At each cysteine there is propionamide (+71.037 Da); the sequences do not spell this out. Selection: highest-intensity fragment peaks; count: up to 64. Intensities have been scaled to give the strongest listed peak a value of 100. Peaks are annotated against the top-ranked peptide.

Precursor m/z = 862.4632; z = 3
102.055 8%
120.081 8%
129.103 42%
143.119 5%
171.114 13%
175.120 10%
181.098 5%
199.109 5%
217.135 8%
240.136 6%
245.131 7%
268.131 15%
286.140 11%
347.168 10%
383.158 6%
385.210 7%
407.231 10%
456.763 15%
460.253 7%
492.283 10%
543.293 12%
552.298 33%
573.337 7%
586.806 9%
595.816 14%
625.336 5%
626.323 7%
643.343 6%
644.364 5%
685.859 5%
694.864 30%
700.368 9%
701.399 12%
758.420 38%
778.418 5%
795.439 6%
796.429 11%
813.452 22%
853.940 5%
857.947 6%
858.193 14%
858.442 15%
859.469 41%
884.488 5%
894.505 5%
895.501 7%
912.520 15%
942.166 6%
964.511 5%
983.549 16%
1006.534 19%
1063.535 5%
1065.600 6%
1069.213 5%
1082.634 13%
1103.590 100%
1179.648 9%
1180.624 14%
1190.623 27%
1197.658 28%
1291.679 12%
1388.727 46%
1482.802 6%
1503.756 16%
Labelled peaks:
  175.120 y1+
  347.168 y3+
  460.253 y4+
  573.337 y5+
  701.399 y7+
  758.420 y8+
  859.469 y9+
  1006.534 y10+
  1103.590 y11+
  552.298 y11++
  1190.623 y12+
  595.816 y12++
  1291.679 y13+
  1388.727 y14+
  694.864 y14++
  1503.756 y15+
  643.343 b6+
  700.368 b7+
  813.452 b8+
  407.231 b8++
  912.520 b9+
  456.763 b9++
  983.549 b10+
  492.283 b10++
  1082.634 b11+
  1197.658 b12+
  1482.802 b15+
  543.293 y11-H2O++
  586.806 y12-H2O++
  685.859 y14-H2O++
  240.136 b2-NH3+
  120.081 b2-H2O++
  625.336 b6-H2O+
  626.323 b6-NH3+
  795.439 b8-H2O+
  796.429 b8-NH3+
  894.505 b9-H2O+
  895.501 b9-NH3+
  1065.600 b11-NH3+
  1179.648 b12-H2O+
  1180.624 b12-NH3+
  143.119 internal GI-CO
  171.114 internal GI
  181.098 internal PT-H2O
  199.109 internal PT
  217.135 internal PF-CO
  245.131 internal PF
  286.140 internal AVD
  385.210 internal VAVD
  102.055 immonium E
Assignment: QKGETVGIVAVDPTSPFTGGALLGDR
Reliability: 99%
Also possible: none
PTMs: none | Precursor error: +7.0 ppm | Cleavages seen: 18 of 25 | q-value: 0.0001 | Protein: LAO/AO transport system kinase (SAMN02745219_00931, A0A1M6DIX7) | Stretches of unproven order: Q1-V6, G20-A21, G24-D25

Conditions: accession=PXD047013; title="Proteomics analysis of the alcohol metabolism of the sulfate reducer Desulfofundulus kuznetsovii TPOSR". Species sampled: Desulfofundulus sp. TPOSR. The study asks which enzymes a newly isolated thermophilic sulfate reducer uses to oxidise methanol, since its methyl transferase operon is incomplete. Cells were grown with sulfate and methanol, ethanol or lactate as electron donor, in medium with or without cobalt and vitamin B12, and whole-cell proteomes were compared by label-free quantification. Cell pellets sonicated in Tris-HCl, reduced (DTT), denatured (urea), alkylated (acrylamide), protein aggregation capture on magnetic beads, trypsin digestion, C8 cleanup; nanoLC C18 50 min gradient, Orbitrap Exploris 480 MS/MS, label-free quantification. Recorded for this sample: strain: TPOSR (DSM 110707); genome: GCF_011393055.1; material: cells; treatment: lactate (20 mM) as electron donor; time: mid-exponential phase. The enzyme used for digestion was trypsin. The instrument in this experiment was Orbitrap Exploris 480; ions were fragmented by HCD.